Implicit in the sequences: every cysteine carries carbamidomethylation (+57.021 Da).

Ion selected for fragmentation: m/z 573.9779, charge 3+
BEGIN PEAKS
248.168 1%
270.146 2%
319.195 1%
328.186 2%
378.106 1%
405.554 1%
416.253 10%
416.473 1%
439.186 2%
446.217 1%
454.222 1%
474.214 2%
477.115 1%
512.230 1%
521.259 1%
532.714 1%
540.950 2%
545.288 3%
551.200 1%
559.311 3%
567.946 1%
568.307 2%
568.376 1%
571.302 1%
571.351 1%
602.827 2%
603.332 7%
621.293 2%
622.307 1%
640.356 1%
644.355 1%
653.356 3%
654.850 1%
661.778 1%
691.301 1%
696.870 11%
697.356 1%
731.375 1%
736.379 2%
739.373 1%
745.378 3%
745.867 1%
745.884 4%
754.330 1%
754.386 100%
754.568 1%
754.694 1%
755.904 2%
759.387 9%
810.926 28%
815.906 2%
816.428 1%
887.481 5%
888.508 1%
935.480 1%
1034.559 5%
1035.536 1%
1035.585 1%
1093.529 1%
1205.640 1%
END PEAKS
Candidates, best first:
1. VIDSTGIFKDVEPATK, 99%
Elemental formula: C77H126N18O26
Calculated mass: 1718.9091 Da
Error: +1.6 ppm
Bonds covered: 12 of 15
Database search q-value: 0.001
Species: Pichia kluyveri
Precursor neutral mass: 1718.912 Da
Fragment ions:
270.146 internal PAT
319.195 y3
328.186 b3
416.253 y4
540.950 y15(3+)
545.288 y5
568.307 parent-NH3(3+)
602.827 y11(2+)
644.355 y6
653.356 y12(2+)
696.870 y13(2+)
745.378 y14-H2O(2+)
745.867 y14-NH3(2+)
745.884 y14-H2O(2+)+i
754.386 y14(2+)
759.387 y7
810.926 y15(2+)
887.481 y8
1034.559 y9

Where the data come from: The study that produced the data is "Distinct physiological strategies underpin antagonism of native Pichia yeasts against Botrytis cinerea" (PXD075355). The study's record names Pichia kudriavzevii and Pichia kluyveri. Protease used: trypsin. The mass spectrometer was timsTOF Pro.